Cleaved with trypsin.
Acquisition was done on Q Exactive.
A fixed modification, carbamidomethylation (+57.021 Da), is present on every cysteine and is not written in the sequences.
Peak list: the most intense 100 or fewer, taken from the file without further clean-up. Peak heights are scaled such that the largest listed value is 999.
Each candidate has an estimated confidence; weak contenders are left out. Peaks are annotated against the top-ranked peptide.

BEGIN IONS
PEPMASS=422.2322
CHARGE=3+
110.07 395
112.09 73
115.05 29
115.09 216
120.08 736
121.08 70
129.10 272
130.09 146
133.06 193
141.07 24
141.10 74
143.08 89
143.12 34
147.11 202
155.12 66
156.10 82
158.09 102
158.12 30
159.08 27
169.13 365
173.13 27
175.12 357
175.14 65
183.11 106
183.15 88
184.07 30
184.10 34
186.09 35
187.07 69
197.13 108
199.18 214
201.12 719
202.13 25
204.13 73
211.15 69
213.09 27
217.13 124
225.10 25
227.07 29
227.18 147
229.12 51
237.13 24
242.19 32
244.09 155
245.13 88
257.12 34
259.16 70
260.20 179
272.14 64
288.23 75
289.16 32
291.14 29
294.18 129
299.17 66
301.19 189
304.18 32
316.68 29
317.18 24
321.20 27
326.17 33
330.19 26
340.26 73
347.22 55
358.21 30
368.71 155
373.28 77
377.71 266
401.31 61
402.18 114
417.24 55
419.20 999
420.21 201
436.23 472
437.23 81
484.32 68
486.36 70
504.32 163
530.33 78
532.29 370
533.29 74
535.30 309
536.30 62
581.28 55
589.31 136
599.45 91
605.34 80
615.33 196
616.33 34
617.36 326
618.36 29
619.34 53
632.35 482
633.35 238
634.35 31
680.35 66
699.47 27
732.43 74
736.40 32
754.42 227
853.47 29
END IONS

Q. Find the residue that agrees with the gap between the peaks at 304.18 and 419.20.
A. The step is 115.02; aspartate (D) has residue mass 115.03 and matches it.

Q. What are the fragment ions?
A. 175.12 y1; 289.16 y2; 436.23 y3; 535.30 y4; 632.35 y5; 316.68 y5^2; 304.18 b2; 419.20 b3; 532.29 b4; 158.09 y1-NH3; 272.14 y2-NH3; 402.18 b3-NH3; 615.33 b5-H2O; 112.09 imm R-NH3; 120.08 imm F; 121.08 imm F iso1; 420.21 b3 iso1; 437.23 y3 iso1; 533.29 b4 iso1; 536.30 y4 iso1; 616.33 b5-H2O iso1; 633.35 y5 iso1

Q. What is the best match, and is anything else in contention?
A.
1. RFDLTPVFNR, almost certain, 99%

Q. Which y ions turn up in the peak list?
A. y1, y2, y3, y4 and y5.

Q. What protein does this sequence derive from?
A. Glycylpeptide N-tetradecanoyltransferase (gtt-1, Q7S3C8), residues 402 to 411.